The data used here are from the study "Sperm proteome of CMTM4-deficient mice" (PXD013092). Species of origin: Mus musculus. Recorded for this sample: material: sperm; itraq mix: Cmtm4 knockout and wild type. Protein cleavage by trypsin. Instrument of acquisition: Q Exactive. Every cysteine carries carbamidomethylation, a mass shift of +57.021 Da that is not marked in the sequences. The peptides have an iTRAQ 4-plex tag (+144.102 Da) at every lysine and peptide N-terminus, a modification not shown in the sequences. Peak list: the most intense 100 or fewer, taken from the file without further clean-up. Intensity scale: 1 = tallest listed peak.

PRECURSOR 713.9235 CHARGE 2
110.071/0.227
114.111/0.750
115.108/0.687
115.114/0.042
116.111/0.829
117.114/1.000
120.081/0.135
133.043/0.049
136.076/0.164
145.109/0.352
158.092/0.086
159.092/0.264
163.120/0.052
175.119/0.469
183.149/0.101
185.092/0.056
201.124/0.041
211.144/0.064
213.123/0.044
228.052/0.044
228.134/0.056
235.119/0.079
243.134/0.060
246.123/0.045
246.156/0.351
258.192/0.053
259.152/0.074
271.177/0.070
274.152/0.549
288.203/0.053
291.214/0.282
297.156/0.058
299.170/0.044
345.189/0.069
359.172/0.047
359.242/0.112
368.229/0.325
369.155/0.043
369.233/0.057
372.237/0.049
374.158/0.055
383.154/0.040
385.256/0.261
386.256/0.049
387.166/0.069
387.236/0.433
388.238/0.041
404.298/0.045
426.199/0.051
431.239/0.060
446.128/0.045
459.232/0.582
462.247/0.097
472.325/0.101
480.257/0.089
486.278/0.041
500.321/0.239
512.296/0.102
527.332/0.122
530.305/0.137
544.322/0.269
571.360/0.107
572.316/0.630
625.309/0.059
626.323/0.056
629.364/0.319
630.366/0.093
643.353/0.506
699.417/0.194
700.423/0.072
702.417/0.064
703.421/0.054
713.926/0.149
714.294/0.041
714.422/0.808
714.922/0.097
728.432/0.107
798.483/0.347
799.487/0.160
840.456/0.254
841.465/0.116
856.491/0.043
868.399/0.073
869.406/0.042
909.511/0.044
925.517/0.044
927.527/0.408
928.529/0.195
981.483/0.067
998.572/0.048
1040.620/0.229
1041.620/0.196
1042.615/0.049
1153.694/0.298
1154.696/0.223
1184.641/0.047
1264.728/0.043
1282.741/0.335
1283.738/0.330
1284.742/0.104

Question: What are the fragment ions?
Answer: 175.119 is y1, 288.203 is y2, 385.256 is y3, 571.360 is y5, 699.417 is y6, 798.483 is y7, 927.527 is y8, 1040.620 is y9, 1153.694 is y10, 274.152 is b1, 387.236 is b2, 500.321 is b3, 629.364 is b4, 728.432 is b5, 856.491 is b6, 158.092 is y1-NH3, 271.177 is y2-NH3, 368.229 is y3-NH3, 909.511 is y8-H2O, 512.296 is y9-NH3++, 925.517 is b7-H2O, 246.156 is a1, 359.242 is a2, 472.325 is a3, 713.926 is precursor++, 183.149 is int PL-CO, 211.144 is int PL, 228.134 is int VQ, 243.134 is int LE, 145.109 is whole tag, 114.111 is tag reporter, 115.108 is tag reporter, 115.114 is tag reporter, 116.111 is tag reporter, 117.114 is tag reporter, 369.233 is y3-NH3 13C, 386.256 is y3 13C, 388.238 is b2 13C, 630.366 is b4 13C, 700.423 is y6 13C, 799.487 is y7 13C, 928.529 is y8 13C, 1041.620 is y9 13C, 1042.615 is y9 13C2, 1154.696 is y10 13C

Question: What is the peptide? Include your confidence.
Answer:
1. ELLEVQSVPLR: very strong, 99%

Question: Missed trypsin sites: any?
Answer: No.

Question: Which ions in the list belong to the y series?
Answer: y1, y2, y3, y5, y6, y7, y8, y9 and y10.

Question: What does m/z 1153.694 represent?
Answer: m/z 1153.694 is y10: the last 10 residues (LLEVQSVPLR), charge 1+.

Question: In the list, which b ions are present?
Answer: b1, b2, b3, b4, b5 and b6.